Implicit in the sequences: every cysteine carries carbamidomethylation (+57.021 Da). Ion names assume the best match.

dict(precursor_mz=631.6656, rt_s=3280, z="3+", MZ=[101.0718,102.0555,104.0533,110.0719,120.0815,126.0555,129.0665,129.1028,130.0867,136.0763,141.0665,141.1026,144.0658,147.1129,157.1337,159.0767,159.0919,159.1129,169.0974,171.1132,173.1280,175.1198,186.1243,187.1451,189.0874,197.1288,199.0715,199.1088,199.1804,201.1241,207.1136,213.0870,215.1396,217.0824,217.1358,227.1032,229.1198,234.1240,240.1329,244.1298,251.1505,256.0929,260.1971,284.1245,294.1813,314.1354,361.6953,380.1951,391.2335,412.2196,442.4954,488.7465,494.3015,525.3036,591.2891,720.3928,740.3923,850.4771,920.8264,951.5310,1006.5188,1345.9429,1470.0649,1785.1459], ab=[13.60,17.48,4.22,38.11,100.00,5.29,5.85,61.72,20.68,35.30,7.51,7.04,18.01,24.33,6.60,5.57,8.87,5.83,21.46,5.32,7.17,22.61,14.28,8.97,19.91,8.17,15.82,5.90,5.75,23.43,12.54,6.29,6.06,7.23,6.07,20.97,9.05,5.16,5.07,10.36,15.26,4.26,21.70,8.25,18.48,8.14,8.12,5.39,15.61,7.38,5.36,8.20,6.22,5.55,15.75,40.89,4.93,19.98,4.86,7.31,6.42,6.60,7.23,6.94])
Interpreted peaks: Imm-F (120.08); y1-H2O (129.10); y6 (720.39); y1 (147.11); b2-NH3 (227.10); y1-NH3 (130.09); y2 (294.18); Imm-E (102.06); Imm-Q (101.07); b2 (244.13); DPA internal (284.12); PES internal (314.14); b7-H2O²⁺ (361.70); b4 (412.22); y9 (1006.52); y4 (494.30); b5 (525.30); b7 (740.39)
Proposed sequence: KDPALQSFGQTPESLFK [99%]
Molecular formula: C86H133N21O27
Calculated mass: 1891.9680 Da
Precursor mass error: +3.7 ppm
Matched intensity: 43%
Bond coverage: 9 of 16
Stretches of unproven order: K1-D2, P3-A4, Q6-S7, G9-T11, P12-E13, S14-L15

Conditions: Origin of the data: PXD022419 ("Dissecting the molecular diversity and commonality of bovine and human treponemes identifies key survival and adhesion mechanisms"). Sample details: material: cell pellet. The digest was prepared with trypsin. The measurements were made on Q Exactive.